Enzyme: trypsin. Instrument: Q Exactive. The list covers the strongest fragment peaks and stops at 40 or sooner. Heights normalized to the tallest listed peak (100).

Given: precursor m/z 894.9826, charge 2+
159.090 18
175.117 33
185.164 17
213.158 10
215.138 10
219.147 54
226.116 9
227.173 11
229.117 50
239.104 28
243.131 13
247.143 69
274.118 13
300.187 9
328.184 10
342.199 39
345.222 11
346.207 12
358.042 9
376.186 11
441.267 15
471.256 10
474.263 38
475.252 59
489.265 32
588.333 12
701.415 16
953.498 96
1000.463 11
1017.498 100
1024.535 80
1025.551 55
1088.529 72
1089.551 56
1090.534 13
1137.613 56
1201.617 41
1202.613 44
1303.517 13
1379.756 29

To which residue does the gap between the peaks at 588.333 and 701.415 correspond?
Delta = 113.082; match: leucine or isoleucine (L/I) (residue mass 113.084).

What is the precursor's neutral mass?
1787.951 Da, calculated as (m/z − 1.00728) × 2.

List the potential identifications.
FVVELIAPIAM(+15.99)DEGLR
Estimated confidence: very high
Competing matches: nothing close

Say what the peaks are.
y1 175.117
int EL-CO 215.138
a2 219.147
int LI 227.173
int VE 229.117
int EL 243.131
b2 247.143
int VVE 328.184
int VEL 342.199
y3 345.222
b3 346.207
int VVEL 441.267
y4 474.263
b4 475.252
b5 588.333
b6 701.415
y9-CH4SO 953.498
y9-NH3 1000.463
y9 1017.498
y10-CH4SO 1024.535
y10 1088.529
y11-CH4SO 1137.613
y11 1201.617
y11 isotope 1202.613

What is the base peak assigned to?
For m/z 1017.498, the assignment is y9: the last 9 residues (PIAMDEGLR), charge 1+.